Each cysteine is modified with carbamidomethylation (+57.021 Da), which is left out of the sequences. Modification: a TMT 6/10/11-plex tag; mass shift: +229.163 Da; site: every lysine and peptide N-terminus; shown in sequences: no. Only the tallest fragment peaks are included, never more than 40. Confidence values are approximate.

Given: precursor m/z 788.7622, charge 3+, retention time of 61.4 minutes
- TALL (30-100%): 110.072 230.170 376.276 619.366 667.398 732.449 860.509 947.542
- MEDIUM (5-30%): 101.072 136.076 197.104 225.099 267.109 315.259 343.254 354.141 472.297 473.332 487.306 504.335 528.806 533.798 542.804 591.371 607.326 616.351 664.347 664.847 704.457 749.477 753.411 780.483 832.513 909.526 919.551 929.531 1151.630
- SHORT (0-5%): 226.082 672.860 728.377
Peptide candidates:
* IEFLQSHENQEIYQK, secure
Precursor mass error: +5.1 ppm; Share of listed intensity explained: 93%; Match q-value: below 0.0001; Measured neutral mass: 2363.265 Da
What each peak is:
ion	m/z
imm Q	101.072
imm H	110.072
imm Y	136.076
int. SH-CO	197.104
int. SH	225.099
intact tag	230.170
int. HE	267.109
a_1	315.259
b_1	343.254
int. SHE	354.141
y_1	376.276
b_2	472.297
y_2-NH3	487.306
y_2	504.335
b_7-H2O 2+	533.798
b_7 2+	542.804
a_3	591.371
b_8 2+	607.326
b_3	619.366
b_9 2+	664.347
b_9 2+ isotope	664.847
y_3	667.398
a_4	704.457
b_10 2+	728.377
b_4	732.449
y_4	780.483
a_5	832.513
b_5	860.509
y_5	909.526
a_6	919.551
b_6-H2O	929.531
b_6	947.542
y_7	1151.630

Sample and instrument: Sample origin: Mus musculus. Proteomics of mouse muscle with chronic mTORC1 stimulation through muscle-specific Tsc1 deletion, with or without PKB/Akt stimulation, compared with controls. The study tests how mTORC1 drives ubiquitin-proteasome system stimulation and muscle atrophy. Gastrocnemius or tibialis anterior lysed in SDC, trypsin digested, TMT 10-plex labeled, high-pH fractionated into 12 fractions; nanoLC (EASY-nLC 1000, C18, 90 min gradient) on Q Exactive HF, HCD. The sample: material: skeletal muscle. Proteolysis was carried out with trypsin. Data acquired on Q Exactive HF.